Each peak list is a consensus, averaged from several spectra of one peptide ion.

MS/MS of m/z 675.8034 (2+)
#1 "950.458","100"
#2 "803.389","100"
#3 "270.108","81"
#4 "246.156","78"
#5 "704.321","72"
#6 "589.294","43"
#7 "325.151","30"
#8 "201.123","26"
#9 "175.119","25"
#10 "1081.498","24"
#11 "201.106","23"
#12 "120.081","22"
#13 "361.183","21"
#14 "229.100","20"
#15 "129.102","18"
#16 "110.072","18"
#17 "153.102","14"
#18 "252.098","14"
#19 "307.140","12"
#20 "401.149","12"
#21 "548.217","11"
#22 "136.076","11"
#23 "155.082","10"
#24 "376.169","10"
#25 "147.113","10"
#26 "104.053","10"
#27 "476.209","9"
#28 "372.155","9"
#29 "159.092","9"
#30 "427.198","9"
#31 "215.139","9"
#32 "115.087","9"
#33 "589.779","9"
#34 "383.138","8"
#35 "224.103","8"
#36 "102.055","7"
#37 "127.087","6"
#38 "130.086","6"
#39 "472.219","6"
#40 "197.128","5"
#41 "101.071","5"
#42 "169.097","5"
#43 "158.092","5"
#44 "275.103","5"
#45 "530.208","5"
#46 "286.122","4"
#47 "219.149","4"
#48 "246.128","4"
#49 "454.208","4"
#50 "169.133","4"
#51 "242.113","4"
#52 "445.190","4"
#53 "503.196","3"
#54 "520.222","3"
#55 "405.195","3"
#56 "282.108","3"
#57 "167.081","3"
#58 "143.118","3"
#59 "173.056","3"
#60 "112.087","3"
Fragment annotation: y1 = 175.119, y2 = 246.156, y3 = 361.183, y4 = 476.209, y5 = 589.294, y6 = 704.321, y7 = 803.389, y8 = 950.458, y9 = 1081.498, y10^2+ = 589.779, b2 = 173.056, b3 = 270.108, b4 = 401.149, b5 = 548.217, y1-17 = 158.092, b3-18 = 252.098, b4-18 = 383.138, b5-18 = 530.208, a3 = 242.113, a5 = 520.222, internal-GP-28 = 127.087, internal-GP = 155.082, internal-PM-28 = 201.106, internal-PM = 229.100, internal-GPM = 286.122, internal-PMF = 376.169, imm. M = 104.053, imm. R-17 = 112.087, imm. F = 120.081
Likeliest peptide: DGPMFVDLDDAR
Chance of being right: 0.99
PTMs: none
Chemical formula: C57H87N15O21S
Explained intensity: 73%
Protein: Stress response kinase A (srkA, P0C0K3)
Order taken from the database: D1-G2

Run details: The sample material stems from Escherichia coli. Fragmentation technique: HCD.